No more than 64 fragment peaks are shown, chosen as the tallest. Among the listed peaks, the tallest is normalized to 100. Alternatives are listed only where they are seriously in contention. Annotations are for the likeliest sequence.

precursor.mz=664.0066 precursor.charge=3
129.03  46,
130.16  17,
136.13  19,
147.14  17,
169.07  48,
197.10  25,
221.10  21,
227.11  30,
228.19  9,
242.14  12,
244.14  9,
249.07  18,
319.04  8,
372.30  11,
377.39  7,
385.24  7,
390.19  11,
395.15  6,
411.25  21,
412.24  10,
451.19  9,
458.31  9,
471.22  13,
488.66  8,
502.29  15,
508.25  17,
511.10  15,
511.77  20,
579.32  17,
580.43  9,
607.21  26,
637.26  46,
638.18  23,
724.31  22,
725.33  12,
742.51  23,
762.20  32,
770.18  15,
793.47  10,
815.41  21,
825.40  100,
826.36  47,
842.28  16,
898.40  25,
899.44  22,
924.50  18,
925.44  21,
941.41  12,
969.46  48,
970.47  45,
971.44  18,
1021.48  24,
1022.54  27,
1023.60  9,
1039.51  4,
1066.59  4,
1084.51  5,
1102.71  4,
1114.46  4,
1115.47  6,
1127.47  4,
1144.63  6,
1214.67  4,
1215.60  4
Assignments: 147.14 -> y1+; 411.25 -> y3+; 637.26 -> y5+; 319.04 -> y5++; 724.31 -> y6+; 825.40 -> y7+; 924.50 -> y8+; 1021.48 -> y9+; 511.10 -> y9++; 508.25 -> b4+; 607.21 -> b5+; 898.40 -> b8+; 969.46 -> b9+; 1066.59 -> b10+; 129.03 -> y1-H2O+; 502.29 -> y9-H2O++; 579.32 -> a5+; 136.13 -> Imm-Y; 638.18 -> y5+ isotope; 725.33 -> y6+ isotope; 826.36 -> y7+ isotope
Match: LWAHVYAGAPVTSPEYTK - 0.99
Theoretical neutral mass: 1988.9996 Da
Matched intensity: 48%
Backbone bonds with an ion: 10 of 17
Neutral mass: 1988.998 Da
Stretches of unproven order: L1-H4, Y6-G8, P14-E15, Y16-T17

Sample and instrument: The material is from Xenopus laevis. The study asks why the histone variant H3.3, and in particular its serine 31, is required for Xenopus gastrulation. Biotinylated H3.3 N-terminal tail peptides (wild type, S31A, phospho-mimic S31D) were used as baits in pull-downs from interphase or mitotic Xenopus egg extracts to identify proteins attracted or repelled by the S31 change. Recorded for this sample: material: egg extract; extract: biotinylated H3.3 N-terminal tail peptide pull-down, streptavidin beads. The proteins had been digested by trypsin. Setup: Orbitrap Fusion, HCD. The fragment scans are low resolution (about ±0.5 m/z).